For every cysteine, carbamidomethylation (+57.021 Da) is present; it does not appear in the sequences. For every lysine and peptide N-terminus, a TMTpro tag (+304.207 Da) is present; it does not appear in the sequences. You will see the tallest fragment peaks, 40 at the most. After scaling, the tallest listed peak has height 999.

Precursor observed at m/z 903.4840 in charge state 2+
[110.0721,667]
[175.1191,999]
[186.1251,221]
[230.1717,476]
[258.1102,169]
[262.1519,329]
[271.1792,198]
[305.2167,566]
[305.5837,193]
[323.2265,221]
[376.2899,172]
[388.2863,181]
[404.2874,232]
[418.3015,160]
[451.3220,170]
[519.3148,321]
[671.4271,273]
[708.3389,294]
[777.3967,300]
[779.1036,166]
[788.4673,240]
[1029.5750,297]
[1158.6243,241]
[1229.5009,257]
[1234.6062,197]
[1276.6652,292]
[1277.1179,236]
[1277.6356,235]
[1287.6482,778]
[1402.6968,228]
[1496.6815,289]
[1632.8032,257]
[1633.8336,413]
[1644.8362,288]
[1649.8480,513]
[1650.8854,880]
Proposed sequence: VDEETQEVLGNLR, 99%
Calculated mass: 1804.9491 Da; Precursor error: +2.4 ppm; Share of listed intensity explained: 40%; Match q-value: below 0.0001; Protein's organism: Mus musculus; Measured neutral mass: 1804.953 Da; Residues the ladder does not order: T5-E7, L9-L12
Fragment matches: 175.1191 y1, 271.1792 y2-17, 305.2167 tag ion, 376.2899 a1, 404.2874 b1, 519.3148 b2, 671.4271 y6, 777.3967 b4, 1029.5750 y9, 1158.6243 y10, 1234.6062 b8, 1287.6482 y11, 1402.6968 y12

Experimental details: Sample: Mus musculus. The sample: material: medial prefrontal cortex. Peptides were generated by digestion with trypsin. The instrument in this experiment was Orbitrap Fusion Lumos.